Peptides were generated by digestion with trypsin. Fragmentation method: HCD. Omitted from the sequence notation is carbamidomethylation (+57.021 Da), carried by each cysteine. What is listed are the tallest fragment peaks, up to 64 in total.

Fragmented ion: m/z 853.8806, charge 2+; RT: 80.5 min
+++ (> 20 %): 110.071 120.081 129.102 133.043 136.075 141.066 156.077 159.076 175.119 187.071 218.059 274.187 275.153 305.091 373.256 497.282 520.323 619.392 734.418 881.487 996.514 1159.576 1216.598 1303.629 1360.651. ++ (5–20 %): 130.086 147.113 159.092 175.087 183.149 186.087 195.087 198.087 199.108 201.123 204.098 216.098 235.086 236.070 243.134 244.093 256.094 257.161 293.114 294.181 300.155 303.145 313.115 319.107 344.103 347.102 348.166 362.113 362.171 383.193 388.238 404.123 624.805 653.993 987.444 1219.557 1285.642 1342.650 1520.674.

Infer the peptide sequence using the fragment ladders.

The precursor ion (m/z 853.8806, charge 2+) has a neutral mass of 1705.747 Da.

Series: y; read from: C-terminus; start: water plus a proton (19.018):
y1 175.119: +156.101 = R
y2 274.187: +99.068 = V
y3 373.256: +99.069 = V
y4 520.323: +147.067 = F
y5 619.392: +99.069 = V
y6 734.418: +115.026 = D
y7 881.487: +147.069 = F
y8 996.514: +115.027 = D
y9 1159.576: +163.062 = Y
y10 1216.598: +57.022 = G
y11 1303.629: +87.031 = S
y12 1360.651: +57.022 = G
y13 1520.674: +160.023 = C(+57.02)
Subtracting the last y ion from MH+: 186.08 = a mass that would fit W, or A + D, or E + G

Start at 1.007 (a proton) and follow the b series from the N-terminus:
b(n) 187.071: +186.064 = a mass that would fit W, or A + D, or E + G
b(n) 347.102: +160.031 = C(+57.02)
b(n) 404.123: +57.021 = G

The steps fix (186.064 Da)CGSGYDFDVFVVR, where a mass stands for residues that they leave open.

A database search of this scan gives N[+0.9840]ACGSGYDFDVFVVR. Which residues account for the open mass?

The gap of 186.064 is N[+0.9840]A, calculated 186.064.
The peptide's calculated mass is 1705.741 Da.

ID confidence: 0.99
Fragment matches: 175.12 y1, 274.19 y2, 373.26 y3, 520.32 y4, 619.39 y5, 734.42 y6, 881.49 y7, 996.51 y8, 1159.58 y9, 1216.60 y10, 1303.63 y11, 1360.65 y12, 1520.67 y13, 187.07 b2, 347.10 b3, 404.12 b4, 257.16 y2-NH3, 1342.65 y12-H2O, 159.08 a2, 319.11 a3, 218.06 CG internal, 305.09 CGS internal, 362.11 CGSG internal, 362.17 FDV internal, 120.08 immonium F, 133.04 immonium C(cam), 136.08 immonium Y